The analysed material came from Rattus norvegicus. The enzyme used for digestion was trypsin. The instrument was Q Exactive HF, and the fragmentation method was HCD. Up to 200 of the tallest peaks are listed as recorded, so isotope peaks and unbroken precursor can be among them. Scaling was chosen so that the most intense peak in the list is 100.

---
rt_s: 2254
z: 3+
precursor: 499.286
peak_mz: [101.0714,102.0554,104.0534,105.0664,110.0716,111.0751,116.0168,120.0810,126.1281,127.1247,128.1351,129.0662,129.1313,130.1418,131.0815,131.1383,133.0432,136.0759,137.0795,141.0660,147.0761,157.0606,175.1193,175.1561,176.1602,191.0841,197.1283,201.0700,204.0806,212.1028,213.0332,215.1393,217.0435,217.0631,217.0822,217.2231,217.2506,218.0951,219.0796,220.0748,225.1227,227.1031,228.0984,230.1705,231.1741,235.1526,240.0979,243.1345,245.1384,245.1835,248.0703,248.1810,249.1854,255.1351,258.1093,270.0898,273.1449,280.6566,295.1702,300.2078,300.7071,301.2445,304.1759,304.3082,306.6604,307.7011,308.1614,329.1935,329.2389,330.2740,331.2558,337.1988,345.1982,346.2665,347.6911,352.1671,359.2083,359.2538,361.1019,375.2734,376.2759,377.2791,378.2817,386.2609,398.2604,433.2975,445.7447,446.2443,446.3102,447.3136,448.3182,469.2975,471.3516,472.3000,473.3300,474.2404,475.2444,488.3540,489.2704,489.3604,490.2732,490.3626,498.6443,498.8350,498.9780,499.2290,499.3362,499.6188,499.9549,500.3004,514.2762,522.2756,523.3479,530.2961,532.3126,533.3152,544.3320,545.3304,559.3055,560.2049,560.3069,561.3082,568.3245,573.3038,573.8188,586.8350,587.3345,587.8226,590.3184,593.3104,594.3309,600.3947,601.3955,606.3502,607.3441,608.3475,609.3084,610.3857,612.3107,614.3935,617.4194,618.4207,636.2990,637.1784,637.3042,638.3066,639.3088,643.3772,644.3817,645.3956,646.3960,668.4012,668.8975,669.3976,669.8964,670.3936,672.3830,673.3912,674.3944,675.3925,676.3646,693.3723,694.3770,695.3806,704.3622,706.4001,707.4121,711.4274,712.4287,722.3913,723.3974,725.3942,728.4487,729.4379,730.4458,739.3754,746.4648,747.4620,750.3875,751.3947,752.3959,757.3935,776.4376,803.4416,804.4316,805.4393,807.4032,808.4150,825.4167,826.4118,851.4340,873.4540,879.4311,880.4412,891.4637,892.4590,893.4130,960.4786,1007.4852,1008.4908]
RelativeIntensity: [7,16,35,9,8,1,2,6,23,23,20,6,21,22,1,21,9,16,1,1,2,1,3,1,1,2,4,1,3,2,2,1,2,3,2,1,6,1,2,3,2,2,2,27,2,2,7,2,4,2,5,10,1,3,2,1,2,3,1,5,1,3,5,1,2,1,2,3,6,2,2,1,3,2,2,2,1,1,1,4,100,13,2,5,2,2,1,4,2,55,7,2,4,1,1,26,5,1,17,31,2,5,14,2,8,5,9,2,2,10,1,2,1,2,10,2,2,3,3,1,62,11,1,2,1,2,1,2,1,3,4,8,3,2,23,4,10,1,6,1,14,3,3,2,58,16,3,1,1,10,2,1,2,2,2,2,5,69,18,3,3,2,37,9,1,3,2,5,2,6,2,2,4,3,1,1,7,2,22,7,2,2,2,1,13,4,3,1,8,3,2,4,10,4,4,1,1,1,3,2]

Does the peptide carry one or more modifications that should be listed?
Yes, specifically a TMT 6/10/11-plex tag on the N-terminus and a TMT 6/10/11-plex tag on K8.

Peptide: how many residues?
It contains 8 residues.

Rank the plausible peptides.
(tmt)-DEYIEQLK(tmt)
Confidence: very high

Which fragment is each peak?
y1 376.2759, b3 637.3042, y2 489.3604, whole tag 230.1705, b2 474.2404, reporter ion 127.1247, reporter ion 126.1281, reporter ion 130.1418, b4 750.3875, reporter ion 129.1313, reporter ion 131.1383, reporter ion 128.1351, Imm-E 102.0554, Imm-Y 136.0759, b3 M+1 638.3066, y3 617.4194, y1 M+1 377.2791, a3 609.3084, b5 879.4311, y3-NH3 600.3947, y4 746.4648, b4 M+1 751.3947, Imm-Q 101.0714, a4 722.3913, b2 M+1 475.2444, y2 M+1 490.3626, y4-H2O 728.4487, b5 M+1 880.4412, a2 446.2443, y2-H2O 471.3516, y3-NH3 M+1 601.3955, b6 1007.4852, y3 M+1 618.4207, b1 345.1982, b3 M+2 639.3088, y4-NH3 729.4379, whole tag M+1 231.1741, a4 M+1 723.3974, b4 M+2 752.3959, y1 M+2 378.2817, b6 M+1 1008.4908, y2++ 245.1835, y4 M+1 747.4620, a5 851.4340, y1-NH3 359.2538, y4-NH3 M+1 730.4458, Imm-Y M+1 137.0795
Probable co-eluting peptide: (tmt)-VC(cam)ALMSC(cam)AK(tmt) [z=3] - y2 447.3136, b2 489.2704, b3 560.3069, y3 607.3441, b4 673.3912, y4 694.3770, b5 804.4316, y5 825.4167, b6 891.4637